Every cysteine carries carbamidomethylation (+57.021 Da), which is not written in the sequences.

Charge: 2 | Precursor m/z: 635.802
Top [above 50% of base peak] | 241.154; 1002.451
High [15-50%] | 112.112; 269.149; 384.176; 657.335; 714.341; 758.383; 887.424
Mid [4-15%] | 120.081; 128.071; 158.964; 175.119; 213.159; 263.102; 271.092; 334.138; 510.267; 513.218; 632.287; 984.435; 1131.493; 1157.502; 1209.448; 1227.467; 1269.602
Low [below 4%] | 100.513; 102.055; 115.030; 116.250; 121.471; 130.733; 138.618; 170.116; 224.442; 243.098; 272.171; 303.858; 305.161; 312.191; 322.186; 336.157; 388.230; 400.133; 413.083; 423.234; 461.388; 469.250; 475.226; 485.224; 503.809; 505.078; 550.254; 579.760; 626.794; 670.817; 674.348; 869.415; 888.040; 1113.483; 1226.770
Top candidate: (+26.02)-IEDETFSTFR
Reliability: moderate, 80%
Observed mass: 1269.589 Da
Annotation:
m/z 102.055: E immonium
m/z 112.112: a1+
m/z 120.081: F immonium
m/z 175.119: y1+
m/z 241.154: a2+
m/z 269.149: b2+
m/z 305.161: y2-NH3+
m/z 322.186: y2+
m/z 336.157: internal-TFS
m/z 384.176: b3+
m/z 423.234: y3+
m/z 485.224: a4+
m/z 510.267: y4+
m/z 513.218: b4+
m/z 626.794: precursor-H2O++
m/z 657.335: y5+
m/z 758.383: y6+
m/z 869.415: y7-H2O+
m/z 887.424: y7+
m/z 984.435: y8-H2O+
m/z 1002.451: y8+
m/z 1113.483: y9-H2O+
m/z 1131.493: y9+

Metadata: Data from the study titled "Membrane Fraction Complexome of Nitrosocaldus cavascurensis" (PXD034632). Source organism: Candidatus Nitrosocaldus cavascurensis. Sample conditions: material: cell membrane fraction; medium: freshwater medium with 1 mM ammonium chloride and 1 mM pyruvate; setting: bioreactor batch culture at 68 °C, pH 7.0; extract: n-dodecyl-beta-D-maltoside solubilized membrane proteins, blue-native PAGE gel bands. Protein cleavage by trypsin. Run on Q Exactive HF. Multiply charged fragments may be listed at their singly charged m/z, since the data were charge-deconvoluted.